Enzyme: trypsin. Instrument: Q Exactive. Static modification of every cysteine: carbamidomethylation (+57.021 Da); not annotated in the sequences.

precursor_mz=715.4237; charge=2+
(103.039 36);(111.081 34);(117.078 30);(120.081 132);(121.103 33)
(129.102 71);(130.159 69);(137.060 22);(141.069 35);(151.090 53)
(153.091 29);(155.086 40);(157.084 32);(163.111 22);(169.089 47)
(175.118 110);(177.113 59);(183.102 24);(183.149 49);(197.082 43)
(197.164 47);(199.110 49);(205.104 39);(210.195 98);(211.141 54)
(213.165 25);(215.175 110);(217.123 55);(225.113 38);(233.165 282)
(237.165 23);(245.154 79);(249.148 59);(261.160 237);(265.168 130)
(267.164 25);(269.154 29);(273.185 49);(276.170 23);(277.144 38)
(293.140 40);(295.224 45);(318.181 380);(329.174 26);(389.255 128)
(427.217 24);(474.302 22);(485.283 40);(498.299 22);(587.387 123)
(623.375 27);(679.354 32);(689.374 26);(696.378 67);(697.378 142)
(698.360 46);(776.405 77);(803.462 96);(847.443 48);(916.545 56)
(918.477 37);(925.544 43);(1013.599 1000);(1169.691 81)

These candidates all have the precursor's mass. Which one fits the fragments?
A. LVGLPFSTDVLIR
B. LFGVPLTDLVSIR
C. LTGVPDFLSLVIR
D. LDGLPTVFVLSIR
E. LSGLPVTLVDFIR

Pick B, LFGVPLTDLVSIR.

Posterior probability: 99%
Explained peaks:
ion	m/z
y9	1013.60
b3	318.18
a2	233.17
b2	261.16
immonium F	120.08
y5	587.39
y1	175.12
y7	803.46
y11	1169.69
y8	916.55
int. PLTD	427.22
y9-H2O 2+	498.30
y4	474.30